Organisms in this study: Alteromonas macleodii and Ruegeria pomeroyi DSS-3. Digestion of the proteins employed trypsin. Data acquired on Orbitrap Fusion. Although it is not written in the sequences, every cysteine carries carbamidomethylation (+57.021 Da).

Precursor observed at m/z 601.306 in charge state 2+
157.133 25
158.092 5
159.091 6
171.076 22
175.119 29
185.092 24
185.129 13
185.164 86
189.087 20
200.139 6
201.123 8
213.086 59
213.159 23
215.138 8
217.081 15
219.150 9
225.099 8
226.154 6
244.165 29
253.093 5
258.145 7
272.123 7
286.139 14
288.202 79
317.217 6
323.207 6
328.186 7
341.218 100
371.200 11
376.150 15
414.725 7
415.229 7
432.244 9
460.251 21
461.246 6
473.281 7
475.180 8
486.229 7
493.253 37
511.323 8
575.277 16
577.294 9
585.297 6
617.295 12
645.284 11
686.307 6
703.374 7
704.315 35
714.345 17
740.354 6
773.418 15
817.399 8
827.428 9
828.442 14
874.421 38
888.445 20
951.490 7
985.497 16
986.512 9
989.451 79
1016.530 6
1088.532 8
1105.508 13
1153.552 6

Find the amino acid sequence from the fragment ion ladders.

Precursor: m/z 601.306; charge: 2+; neutral mass: 1200.597 Da.

Starting from water plus a proton (19.018), the y series reads from the C-terminus:
y1 175.119: +156.101 = R
y2 288.202: +113.083 = L/I
y4 460.251: +172.049 = possibly D + G
y5 575.277: +115.026 = D
y6 704.315: +129.038 = E
y7 817.399: +113.084 = L/I
y8 874.421: +57.022 = G
y9 989.451: +115.030 = D
Whole peptide (MH+) minus the last y ion: 212.15 = possibly L/I + V

b series | from N-terminus | start H+ (1.007):
b2 213.159: +212.152 = possibly L/I + V
b3 328.186: +115.027 = D

Partial sequence: [gap 212.152]DGLED[gap 172.049]LR. Any L could be I.

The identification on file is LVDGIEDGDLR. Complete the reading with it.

Gap 212.152 -> LV (212.152)
Gap 172.049 -> GD (172.048)
Whole peptide: calculated 1200.599 Da, measured 1200.597.

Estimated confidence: 99%
Identified fragments:
- y1-NH3, 158.092
- y1, 175.119
- a2, 185.164
- b2, 213.159
- int. VDG, 272.123
- int. DGI, 286.139
- y2, 288.202
- b3, 328.186
- y4, 460.251
- y9-H2O²⁺, 486.229
- y5, 575.277
- y6-H2O, 686.307
- y6, 704.315
- y7, 817.399
- y8, 874.421
- y9, 989.451